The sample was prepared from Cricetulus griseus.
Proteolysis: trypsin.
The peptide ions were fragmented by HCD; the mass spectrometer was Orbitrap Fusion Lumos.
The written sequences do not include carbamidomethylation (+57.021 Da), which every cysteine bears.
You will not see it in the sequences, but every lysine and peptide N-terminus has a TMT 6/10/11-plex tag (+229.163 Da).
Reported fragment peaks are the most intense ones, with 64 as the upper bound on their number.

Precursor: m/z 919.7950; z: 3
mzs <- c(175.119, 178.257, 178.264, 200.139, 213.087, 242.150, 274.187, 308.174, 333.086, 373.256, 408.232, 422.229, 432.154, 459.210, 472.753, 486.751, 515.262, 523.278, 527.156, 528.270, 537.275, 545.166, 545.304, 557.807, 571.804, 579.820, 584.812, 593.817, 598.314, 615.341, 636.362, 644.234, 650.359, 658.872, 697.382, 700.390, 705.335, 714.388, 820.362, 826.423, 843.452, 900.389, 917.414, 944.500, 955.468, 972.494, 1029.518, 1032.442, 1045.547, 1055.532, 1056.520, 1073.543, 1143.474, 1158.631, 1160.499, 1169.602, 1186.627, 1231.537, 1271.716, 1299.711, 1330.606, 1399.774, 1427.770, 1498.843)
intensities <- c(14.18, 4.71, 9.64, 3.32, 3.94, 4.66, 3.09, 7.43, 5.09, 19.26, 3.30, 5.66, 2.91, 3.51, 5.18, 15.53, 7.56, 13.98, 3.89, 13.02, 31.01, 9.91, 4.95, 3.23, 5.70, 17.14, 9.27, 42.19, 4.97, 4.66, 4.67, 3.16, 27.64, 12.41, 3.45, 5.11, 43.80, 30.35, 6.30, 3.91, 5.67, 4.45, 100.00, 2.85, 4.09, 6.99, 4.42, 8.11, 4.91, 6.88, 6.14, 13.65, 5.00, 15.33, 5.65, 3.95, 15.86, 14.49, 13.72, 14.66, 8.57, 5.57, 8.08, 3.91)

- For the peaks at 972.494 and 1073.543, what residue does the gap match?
  They sit 101.049 apart, and that matches threonine (T) (residue mass 101.048).

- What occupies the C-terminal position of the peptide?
  R = arginine.

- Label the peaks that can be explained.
  175.119 (y1 +R); 274.187 (y2 +V); 373.256 (y3 +V); 545.304 (y5 +GD); 705.335 (y6 +C); 820.362 (y7 +D); 917.414 (y8 +P); 459.210 (y8^2+); 1032.442 (y9 +D); 1160.499 (y10 +Q); 1231.537 (y11 +A); 1330.606 (y12 +V); 615.341 (b3 +NRD); 308.174 (b3^2+); 843.452 (b5 +VE); 422.229 (b5^2+); 972.494 (b6 +E); 486.751 (b6^2+); 1073.543 (b7 +T); 537.275 (b7^2+); 1186.627 (b8 +L); 593.817 (b8^2+); 1299.711 (b9 +L); 650.359 (b9^2+); 1427.770 (b10 +Q); 714.388 (b10^2+); 900.389 (y8-NH3); 1143.474 (y10-NH3); 242.150 (b2-NH3^2+); 598.314 (b3-NH3); 697.382 (b4-NH3); 826.423 (b5-NH3); 955.468 (b6-NH3); 1055.532 (b7-H2O); 1056.520 (b7-NH3); 1169.602 (b8-NH3); 584.812 (b8-H2O^2+); 944.500 (a6); 1045.547 (a7); 1158.631 (a8); 1271.716 (a9); 1399.774 (a10); 213.087 (internal DP); 333.086 (internal DCG); 432.154 (internal CGDV); 545.166 (internal PDCGD); 644.234 (internal PDCGDV)

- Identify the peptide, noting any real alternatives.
    NRDVEETLLQVAQDPDCGDVVR - confident

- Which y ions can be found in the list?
  y1, y2, y3, y5, y6, y7, y8, y9, y10, y11 and y12.

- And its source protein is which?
  Phosphatidate cytidylyltransferase, mitochondrial (Tamm41, G3HVG5), residues 269 to 290.